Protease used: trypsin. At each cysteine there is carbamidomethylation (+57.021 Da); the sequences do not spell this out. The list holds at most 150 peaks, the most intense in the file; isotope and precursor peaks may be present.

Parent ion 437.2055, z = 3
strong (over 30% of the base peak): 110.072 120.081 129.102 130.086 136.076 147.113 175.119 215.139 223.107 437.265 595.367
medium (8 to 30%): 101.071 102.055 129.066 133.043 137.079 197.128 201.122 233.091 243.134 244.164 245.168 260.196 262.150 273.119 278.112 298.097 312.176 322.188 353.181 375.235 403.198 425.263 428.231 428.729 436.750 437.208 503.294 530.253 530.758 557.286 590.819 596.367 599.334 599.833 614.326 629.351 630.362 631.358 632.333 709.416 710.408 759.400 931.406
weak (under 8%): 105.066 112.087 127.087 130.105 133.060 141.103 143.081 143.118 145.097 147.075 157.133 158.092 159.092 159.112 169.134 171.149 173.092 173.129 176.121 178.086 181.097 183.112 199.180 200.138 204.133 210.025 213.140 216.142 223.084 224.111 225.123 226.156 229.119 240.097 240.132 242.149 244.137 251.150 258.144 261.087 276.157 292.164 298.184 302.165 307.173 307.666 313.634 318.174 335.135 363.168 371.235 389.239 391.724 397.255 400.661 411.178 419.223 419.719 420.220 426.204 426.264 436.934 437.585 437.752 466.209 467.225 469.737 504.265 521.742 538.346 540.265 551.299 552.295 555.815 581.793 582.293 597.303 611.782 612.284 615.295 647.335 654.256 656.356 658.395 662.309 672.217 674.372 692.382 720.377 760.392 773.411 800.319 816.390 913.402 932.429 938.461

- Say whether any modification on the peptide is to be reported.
  None to report.

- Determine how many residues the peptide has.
  It has 10 residues.

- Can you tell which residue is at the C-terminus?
  Lysine (K)

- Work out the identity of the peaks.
  y1	147.113
y2	260.196
y3	397.255
y4	557.286
y5	656.356
y6	816.390
y7	931.406
y7^2	466.209
y8^2	530.253
y9^2	611.782
b5	654.256
y1-H2O	129.102
y1-NH3	130.086
y4-NH3	540.265
y7-H2O	913.402
y8-NH3^2	521.742
b2-H2O	233.091
b3-H2O^2	181.097
a2	223.107
precursor^3	437.208
int(CHI)	411.178
Imm-H	110.072
Imm-C(cam)	133.043
Imm-Y	136.076
y1-H2O iso1	130.105
Imm-Y iso1	137.079
a2 iso1	224.111
y8^2 iso1	530.758
y9^2 iso1	612.284

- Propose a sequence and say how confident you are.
  SYKDCVCHIK [99%]

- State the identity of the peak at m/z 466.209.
  At m/z 466.209 the ion is y7^2, which denotes the last 7 residues (DCVCHIK), charge 2+.